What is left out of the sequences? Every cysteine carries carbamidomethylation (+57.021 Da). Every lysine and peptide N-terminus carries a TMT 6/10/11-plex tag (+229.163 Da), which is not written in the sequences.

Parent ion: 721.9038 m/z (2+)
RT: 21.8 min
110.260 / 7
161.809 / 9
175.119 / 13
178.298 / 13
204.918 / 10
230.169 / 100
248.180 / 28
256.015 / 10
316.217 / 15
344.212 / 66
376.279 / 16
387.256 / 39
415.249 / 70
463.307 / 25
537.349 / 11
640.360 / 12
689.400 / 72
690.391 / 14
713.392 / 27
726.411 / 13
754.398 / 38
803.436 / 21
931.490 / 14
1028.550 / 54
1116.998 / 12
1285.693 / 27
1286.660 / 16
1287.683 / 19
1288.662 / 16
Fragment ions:
230.169 → intact tag
316.217 → a1
344.212 → b1
376.279 → y1
387.256 → a2
415.249 → b2
463.307 → y2
640.360 → b4
689.400 → y4
713.392 → precursor-NH3++
726.411 → a5
754.398 → b5
803.436 → y5
931.490 → y6
1028.550 → y7
Ranking: {"NAPQNPESK": "near certain"}
Modified residues: only the fixed ones
Formula: C56[13C]8H105N15[15N]2O20
Calculated mass: 1441.7931 Da
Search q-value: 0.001
Precursor neutral mass: 1441.793 Da
Order not shown by the fragments: P6-E7

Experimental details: Organisms in this study: Homo sapiens and Mus musculus. Conditions of this sample: method: TMT isobaric labelling, high pH reversed-phase fractionation, nanoLC-MS/MS DDA; fraction: fraction 7. Proteolysis: trypsin. The method of fragmentation was HCD.